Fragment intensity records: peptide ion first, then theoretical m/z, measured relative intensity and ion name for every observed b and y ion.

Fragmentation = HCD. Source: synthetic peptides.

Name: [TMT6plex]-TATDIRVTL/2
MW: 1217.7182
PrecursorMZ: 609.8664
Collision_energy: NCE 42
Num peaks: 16
132.102 30 y1
233.150 100 y2
331.218 130 b1
332.218 10 y3
402.255 100 b2
444.261 160 b6²⁺
488.319 410 y4
493.795 10 b7²⁺
503.303 100 b3
544.319 30 b8²⁺
601.403 889 y5
618.330 999 b4
716.430 10 y6
731.414 70 b5
817.478 20 y7
888.515 40 y8

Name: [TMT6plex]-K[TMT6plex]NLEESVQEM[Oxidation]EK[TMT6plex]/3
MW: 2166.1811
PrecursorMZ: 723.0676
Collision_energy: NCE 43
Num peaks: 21
294.218 80 b1²⁺
351.239 280 b2²⁺
376.276 549 y1
407.781 240 b3²⁺
472.302 719 b4²⁺
505.318 340 y2
536.824 999 b5²⁺
580.340 939 b6²⁺
587.428 110 b1
629.874 200 b7²⁺
652.354 40 y3
693.903 190 b8²⁺
701.471 160 b2
758.425 60 b9²⁺
781.396 40 y4
814.555 60 b3
943.598 130 b4
1072.640 130 b5
1159.672 120 b6
1258.741 40 b7
1386.799 20 b8

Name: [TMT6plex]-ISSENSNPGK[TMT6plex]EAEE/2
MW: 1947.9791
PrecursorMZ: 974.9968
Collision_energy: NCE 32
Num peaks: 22
343.254 649 b1
430.286 250 b2
517.318 110 b3
646.361 270 b4
736.909 549 b10²⁺
760.404 220 b5
801.430 879 b11²⁺
834.441 80 y5
836.949 619 b12²⁺
847.436 180 b6
891.462 80 y6
901.470 959 b13²⁺
961.479 739 b7
988.515 999 y7
1058.532 20 b8
1102.558 110 y8
1115.553 40 b9
1189.590 100 y9
1303.633 100 y10
1432.675 40 y11
1519.707 50 y12
1606.739 100 y13

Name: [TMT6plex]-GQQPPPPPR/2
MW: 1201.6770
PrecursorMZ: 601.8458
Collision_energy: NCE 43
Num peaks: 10
175.119 120 y1
287.192 150 b1
369.224 120 y3
415.250 320 b2
466.277 170 y4
543.309 999 b3
563.330 190 y5
640.362 80 b4
660.383 320 y6
788.441 30 y7

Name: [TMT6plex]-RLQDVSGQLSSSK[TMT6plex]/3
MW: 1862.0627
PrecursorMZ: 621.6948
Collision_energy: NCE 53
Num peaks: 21
193.639 240 b1²⁺
232.158 10 y2²⁺
250.181 60 b2²⁺
314.211 200 b3²⁺
371.724 999 b4²⁺
376.276 240 y1
386.271 170 b1
421.258 30 b5²⁺
463.308 170 y2
464.774 40 b6²⁺
493.285 30 b7²⁺
499.355 130 b2
550.340 120 y3
557.314 20 b8²⁺
627.414 60 b3
637.372 140 y4
742.441 190 b4
750.456 20 y5
841.509 10 b5
928.541 20 b6
985.563 40 b7

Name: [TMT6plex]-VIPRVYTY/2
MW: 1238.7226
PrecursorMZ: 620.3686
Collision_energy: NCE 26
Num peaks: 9
182.081 294 y1
283.129 568 y2
329.239 652 b1
348.242 558 b4²⁺
442.323 915 b2
479.308 252 b6²⁺
529.832 999 b7²⁺
798.414 820 y6
911.499 789 y7

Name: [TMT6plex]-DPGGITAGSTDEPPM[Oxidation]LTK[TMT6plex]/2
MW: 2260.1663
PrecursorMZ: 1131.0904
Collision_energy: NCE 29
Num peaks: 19
345.197 999 b1
376.276 300 y1
477.323 150 y2
499.271 50 b3
556.293 150 b4
590.407 100 y3
669.377 250 b5
841.462 200 b7
898.483 100 b8
931.548 599 y6
958.995 200 y17²⁺
985.515 100 b9
1060.591 250 y7
1086.563 100 b10
1201.590 649 b11
1330.632 699 b12
1420.719 100 y11
1592.804 100 y13
1916.984 150 y17

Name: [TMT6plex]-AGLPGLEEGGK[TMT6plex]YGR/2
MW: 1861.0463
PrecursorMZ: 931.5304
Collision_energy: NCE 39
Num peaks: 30
175.119 80 y1
232.140 40 y2
301.207 270 b1
358.229 999 b2
395.204 50 y3
471.313 699 b3
498.277 30 y7²⁺
568.366 20 b4
625.387 60 b5
696.378 200 y11²⁺
734.432 40 b11²⁺
738.471 30 b6
752.462 10 y4
752.920 20 y12²⁺
781.430 20 y13²⁺
809.483 20 y5
815.964 20 b12²⁺
844.475 30 b13²⁺
866.505 190 y6
867.514 100 b7
995.547 90 y7
996.556 60 b8
1110.599 10 b10
1124.590 30 y8
1237.674 30 y9
1294.695 30 y10
1391.748 300 y11
1504.832 20 y12
1561.854 30 y13
1687.942 20 b13